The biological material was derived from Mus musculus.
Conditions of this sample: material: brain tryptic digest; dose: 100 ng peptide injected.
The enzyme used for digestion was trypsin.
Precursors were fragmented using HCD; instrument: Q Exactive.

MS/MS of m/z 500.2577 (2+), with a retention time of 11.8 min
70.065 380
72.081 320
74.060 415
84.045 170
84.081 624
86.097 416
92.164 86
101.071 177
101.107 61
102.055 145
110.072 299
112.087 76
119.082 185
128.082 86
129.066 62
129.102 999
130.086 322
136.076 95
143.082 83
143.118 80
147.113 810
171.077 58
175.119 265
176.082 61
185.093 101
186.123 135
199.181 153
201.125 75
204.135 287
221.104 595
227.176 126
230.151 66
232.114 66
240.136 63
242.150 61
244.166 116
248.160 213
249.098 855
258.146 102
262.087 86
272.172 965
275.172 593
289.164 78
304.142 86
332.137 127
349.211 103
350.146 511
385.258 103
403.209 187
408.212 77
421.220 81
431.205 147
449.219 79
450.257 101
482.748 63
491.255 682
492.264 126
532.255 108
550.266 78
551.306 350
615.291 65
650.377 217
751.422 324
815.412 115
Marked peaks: 72.081 -> V immonium, 74.060 -> T immonium, 84.045 -> a1, 84.081 -> K-17 immonium, 101.071 -> Q immonium, 101.107 -> K immonium, 110.072 -> H immonium, 129.102 -> y1-18, 130.086 -> y1-17, 147.113 -> y1, 201.125 -> int TV, 221.104 -> a2, 230.151 -> y2-18, 248.160 -> y2, 249.098 -> b2, 332.137 -> b3-18, 349.211 -> y3, 350.146 -> b3, 421.220 -> a4, 431.205 -> b4-18, 449.219 -> b4, 450.257 -> y4, 491.255 -> precursor-18^2, 532.255 -> b5-18, 550.266 -> b5, 551.306 -> y5, 650.377 -> y6, 751.422 -> y7
Possible sequences:
1. [Gln->pyro-Glu]-QHTVTTTTK	99%
PTMs: cyclisation to pyroglutamate on the N-terminus
Precursor error: -2.4 ppm
Matched intensity: 60%
Backbone bonds with an ion: 7 of 8
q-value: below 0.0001
From protein: Major prion protein (Prnp, P04925)
Species: Mus musculus
Neutral mass: 998.501 Da